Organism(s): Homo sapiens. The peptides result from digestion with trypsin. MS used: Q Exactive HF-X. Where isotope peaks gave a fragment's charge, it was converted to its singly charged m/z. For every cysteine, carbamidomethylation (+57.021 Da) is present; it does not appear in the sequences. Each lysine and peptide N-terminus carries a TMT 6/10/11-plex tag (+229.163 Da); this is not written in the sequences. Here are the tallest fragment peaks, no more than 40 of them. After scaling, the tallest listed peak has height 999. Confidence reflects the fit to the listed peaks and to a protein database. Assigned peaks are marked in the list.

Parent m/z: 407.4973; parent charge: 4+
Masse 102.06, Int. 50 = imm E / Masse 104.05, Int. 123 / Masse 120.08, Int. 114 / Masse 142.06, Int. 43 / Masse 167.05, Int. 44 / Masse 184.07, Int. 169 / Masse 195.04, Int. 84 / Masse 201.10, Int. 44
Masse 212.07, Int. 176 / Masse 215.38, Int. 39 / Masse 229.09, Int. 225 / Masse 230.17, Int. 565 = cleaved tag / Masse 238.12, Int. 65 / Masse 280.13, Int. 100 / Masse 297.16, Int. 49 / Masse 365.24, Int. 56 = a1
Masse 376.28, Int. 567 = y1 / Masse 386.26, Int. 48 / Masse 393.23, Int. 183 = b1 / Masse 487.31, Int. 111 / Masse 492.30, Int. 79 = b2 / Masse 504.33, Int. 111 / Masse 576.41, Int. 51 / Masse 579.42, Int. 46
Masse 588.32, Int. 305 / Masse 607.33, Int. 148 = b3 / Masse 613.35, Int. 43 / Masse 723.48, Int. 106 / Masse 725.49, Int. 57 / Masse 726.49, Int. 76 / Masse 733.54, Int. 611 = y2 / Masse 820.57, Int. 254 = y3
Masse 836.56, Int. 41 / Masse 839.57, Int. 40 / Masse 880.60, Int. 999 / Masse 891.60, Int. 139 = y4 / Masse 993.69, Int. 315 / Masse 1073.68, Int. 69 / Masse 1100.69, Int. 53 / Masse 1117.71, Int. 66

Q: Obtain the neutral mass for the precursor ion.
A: First m/z − 1.00728, then × 4: 1625.960 Da.

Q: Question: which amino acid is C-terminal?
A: Lysine (K).

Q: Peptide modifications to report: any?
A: No, none to report.

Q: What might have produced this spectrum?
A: YVDEASKK
Reliability: confident, 99%

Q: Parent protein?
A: Small ribosomal subunit protein uS9 (RPS16, P62249), residues 99 to 106.

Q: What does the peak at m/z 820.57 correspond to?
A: The signal at m/z 820.57 corresponds to y3, namely the last 3 residues (SKK), charge 1+.

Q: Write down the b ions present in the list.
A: b1, b2 and b3.